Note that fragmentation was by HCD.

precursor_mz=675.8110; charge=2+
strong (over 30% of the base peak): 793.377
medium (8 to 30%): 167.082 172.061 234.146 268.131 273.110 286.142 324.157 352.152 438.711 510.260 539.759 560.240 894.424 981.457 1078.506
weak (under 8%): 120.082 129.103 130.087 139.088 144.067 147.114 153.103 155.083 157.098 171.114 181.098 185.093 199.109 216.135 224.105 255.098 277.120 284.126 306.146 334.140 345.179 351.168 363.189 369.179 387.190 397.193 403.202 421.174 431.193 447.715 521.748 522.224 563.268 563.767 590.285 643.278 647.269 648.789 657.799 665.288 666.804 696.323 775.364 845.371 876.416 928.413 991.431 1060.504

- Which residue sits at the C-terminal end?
  Lysine, symbol K.

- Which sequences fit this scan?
  * [Acetyl]-ETPSTPGEFESK (very high)

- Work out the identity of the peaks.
  y(7): 793.377
internal TPS-H2O: 268.131
y(10)++: 539.759
y(9): 981.457
y(10): 1078.506
y(8): 894.424
y(2): 234.146
y(8)-H2O++: 438.711
b(1): 172.061
b(3)-H2O: 352.152
y(4): 510.260
internal PGEFE: 560.240
internal PS-H2O: 167.082
internal TPS: 286.142
b(2): 273.110
y(6): 696.323
internal PS: 185.093
p-H2O++: 666.804
y(7)++: 397.193
internal TP: 199.109
internal PGE: 284.126
y(7)-H2O: 775.364
y(11)++: 590.285
internal PS-CO: 157.098
y(3): 363.189
y(1): 147.114
internal PGEF: 431.193
internal PGEFES: 647.269
internal TP-CO: 171.114
a(1): 144.067
F immonium: 120.082
y(1)-H2O: 129.103
y(8)++: 447.715
internal EF: 277.120
y(3)-H2O: 345.179
y(8)-H2O: 876.416
b(2)-H2O: 255.098
internal TPST: 387.190
y(2)-H2O: 216.135
y(10)-H2O: 1060.504
y(1)-NH3: 130.087
internal GEF: 334.140
internal TP-H2O: 181.098
internal PG: 155.083

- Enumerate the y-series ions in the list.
  y1, y2, y3, y4, y6, y7, y8, y9, y10 and y11.

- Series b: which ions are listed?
  b1 and b2.

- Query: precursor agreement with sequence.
  Calculation gives m/z 675.8066, hence an error of +6.5 ppm.

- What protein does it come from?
  Sulfotransferase 4A1 (SULT4A1, Q9BR01), residues 7 to 18.